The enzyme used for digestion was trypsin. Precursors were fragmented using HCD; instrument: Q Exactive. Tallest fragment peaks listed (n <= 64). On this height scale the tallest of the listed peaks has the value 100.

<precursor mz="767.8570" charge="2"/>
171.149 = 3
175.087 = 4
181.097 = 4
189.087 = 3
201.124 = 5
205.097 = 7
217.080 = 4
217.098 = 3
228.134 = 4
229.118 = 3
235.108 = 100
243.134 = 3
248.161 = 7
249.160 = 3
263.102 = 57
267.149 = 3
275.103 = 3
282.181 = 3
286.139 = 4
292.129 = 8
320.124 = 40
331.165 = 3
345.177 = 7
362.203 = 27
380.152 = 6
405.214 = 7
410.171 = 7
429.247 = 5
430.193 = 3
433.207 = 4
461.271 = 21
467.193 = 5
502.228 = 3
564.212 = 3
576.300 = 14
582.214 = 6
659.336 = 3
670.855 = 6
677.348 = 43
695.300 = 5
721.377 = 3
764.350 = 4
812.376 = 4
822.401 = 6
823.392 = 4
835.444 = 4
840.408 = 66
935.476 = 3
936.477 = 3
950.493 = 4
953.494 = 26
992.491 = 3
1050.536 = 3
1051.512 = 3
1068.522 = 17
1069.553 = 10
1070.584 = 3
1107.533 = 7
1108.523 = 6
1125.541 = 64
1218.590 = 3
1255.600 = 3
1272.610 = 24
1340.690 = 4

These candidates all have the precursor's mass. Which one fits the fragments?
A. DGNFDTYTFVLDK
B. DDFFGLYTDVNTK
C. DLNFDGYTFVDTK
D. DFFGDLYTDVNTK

D, peptide DFFGDLYTDVNTK.

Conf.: 99%
Fragment annotation:
189.087,internal TD-CO
201.124,internal DL-CO
205.097,internal FG
217.080,internal TD
229.118,internal DL
235.108,a2
248.161,y2
263.102,b2
286.139,internal GDL
320.124,internal FGD
345.177,y3-NH3
362.203,y3
410.171,b3
430.193,internal TDVN
433.207,internal FGDL
461.271,y4
467.193,b4
564.212,b5-H2O
576.300,y5
582.214,b5
659.336,y6-H2O
677.348,y6
695.300,b6
822.401,y7-H2O
840.408,y7
935.476,y8-H2O
936.477,y8-H2O isotope
953.494,y8
1068.522,y9
1107.533,y10-H2O
1108.523,y10-NH3
1125.541,y10
1272.610,y11